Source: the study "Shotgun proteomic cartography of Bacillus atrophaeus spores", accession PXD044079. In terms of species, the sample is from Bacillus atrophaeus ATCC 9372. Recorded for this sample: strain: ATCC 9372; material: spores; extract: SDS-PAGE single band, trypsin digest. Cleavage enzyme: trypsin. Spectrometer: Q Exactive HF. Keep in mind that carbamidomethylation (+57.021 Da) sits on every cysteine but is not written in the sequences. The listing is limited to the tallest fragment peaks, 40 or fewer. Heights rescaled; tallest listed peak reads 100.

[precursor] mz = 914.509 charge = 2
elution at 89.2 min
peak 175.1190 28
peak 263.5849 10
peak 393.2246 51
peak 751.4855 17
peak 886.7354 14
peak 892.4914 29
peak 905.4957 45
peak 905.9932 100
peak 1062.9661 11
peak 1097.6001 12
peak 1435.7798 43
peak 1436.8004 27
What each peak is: 905.9932 (p-17^2+) | 393.2246 (y3) | 905.4957 (p-18^2+) | 1435.7798 (b14) | 175.1190 (y1) | 751.4855 (b7)
Rank 1: RPTLGIIPVGTTNDFAR (prob. 60%)
Measured neutral mass: 1827.003 Da